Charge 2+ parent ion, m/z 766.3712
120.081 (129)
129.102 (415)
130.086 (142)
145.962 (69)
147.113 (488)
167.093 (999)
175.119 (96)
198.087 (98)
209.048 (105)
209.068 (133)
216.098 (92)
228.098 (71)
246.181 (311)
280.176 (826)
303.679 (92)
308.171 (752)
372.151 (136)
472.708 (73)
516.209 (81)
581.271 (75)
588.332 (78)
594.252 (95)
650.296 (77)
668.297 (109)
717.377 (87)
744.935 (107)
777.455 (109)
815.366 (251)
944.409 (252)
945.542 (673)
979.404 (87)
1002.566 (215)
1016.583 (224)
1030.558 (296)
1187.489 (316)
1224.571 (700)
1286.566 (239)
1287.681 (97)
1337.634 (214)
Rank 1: H(+57.02)ISDASFEQDVVK, likely, 70%
Measured neutral mass: 1530.728 Da
Annotated peaks:
120.081 (129) <F immonium>
129.102 (415) <y1-H2O>
130.086 (142) <y1-NH3>
145.962 (69) <n/a>
147.113 (488) <y1>
167.093 (999) <a1>
175.119 (96) <n/a>
198.087 (98) <n/a>
209.048 (105) <n/a>
209.068 (133) <n/a>
216.098 (92) <n/a>
228.098 (71) <n/a>
246.181 (311) <y2>
280.176 (826) <a2>
303.679 (92) <n/a>
308.171 (752) <b2>
372.151 (136) <n/a>
472.708 (73) <b8++>
516.209 (81) <n/a>
581.271 (75) <b5>
588.332 (78) <y5>
594.252 (95) <b10++>
650.296 (77) <b6-H2O>
668.297 (109) <b6>
717.377 (87) <y6>
744.935 (107) <n/a>
777.455 (109) <n/a>
815.366 (251) <b7>
944.409 (252) <b8>
945.542 (673) <n/a>
979.404 (87) <n/a>
1002.566 (215) <n/a>
1016.583 (224) <n/a>
1030.558 (296) <n/a>
1187.489 (316) <b10>
1224.571 (700) <y11>
1286.566 (239) <b11>
1287.681 (97) <n/a>
1337.634 (214) <n/a>

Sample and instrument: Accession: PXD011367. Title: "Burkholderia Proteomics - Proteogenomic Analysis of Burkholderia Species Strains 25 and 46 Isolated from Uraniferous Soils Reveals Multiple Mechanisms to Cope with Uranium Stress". Taxon: Burkholderia sp. H5.7(2011). Sample conditions: strain: SRS-46; genome: SAMN08567954; material: cells; treatment: uranyl nitrate; dose: 1000 µM uranium; time: 1 day; medium: 4 M medium with 0.04% yeast extract. Enzymatic digestion was performed using trypsin. Recorded on Q Exactive.